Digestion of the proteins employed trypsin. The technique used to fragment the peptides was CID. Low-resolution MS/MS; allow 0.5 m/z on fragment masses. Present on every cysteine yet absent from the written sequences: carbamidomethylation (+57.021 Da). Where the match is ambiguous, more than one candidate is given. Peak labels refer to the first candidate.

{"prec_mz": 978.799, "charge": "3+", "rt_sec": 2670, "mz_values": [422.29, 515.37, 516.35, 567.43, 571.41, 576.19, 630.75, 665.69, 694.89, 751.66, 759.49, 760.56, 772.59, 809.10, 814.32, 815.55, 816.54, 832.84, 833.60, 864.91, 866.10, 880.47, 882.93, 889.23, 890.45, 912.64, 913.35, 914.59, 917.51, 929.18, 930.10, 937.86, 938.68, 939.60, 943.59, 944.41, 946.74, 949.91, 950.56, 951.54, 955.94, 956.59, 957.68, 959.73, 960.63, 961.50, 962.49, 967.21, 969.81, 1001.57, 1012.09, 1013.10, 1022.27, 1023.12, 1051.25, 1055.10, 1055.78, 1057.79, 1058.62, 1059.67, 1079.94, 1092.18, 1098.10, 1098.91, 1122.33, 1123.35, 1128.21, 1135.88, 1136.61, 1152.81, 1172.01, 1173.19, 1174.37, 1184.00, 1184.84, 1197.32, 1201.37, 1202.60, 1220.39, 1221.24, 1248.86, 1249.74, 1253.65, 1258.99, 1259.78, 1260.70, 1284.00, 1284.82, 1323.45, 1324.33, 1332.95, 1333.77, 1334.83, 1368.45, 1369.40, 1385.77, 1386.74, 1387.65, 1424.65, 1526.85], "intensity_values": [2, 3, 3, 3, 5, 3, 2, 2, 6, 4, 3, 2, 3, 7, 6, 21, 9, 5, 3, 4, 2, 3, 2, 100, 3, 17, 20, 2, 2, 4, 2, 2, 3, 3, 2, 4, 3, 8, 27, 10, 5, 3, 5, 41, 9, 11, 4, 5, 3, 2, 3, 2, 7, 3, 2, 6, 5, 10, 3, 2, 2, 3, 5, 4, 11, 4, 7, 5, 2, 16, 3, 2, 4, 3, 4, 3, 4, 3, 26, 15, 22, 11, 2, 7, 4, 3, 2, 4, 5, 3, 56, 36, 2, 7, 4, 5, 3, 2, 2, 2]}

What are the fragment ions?
759.49,y6
889.23,y28(3+)
912.64,y29(3+)
1057.79,y22(2+)
1122.33,y23(2+)
1152.81,b26(2+)
1220.39,y25(2+)
1248.86,y26(2+)
1332.95,y28(2+)

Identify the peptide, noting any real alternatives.
  QAAPAGPVEAEGQAAAAAISNGGADKDDEPR: very high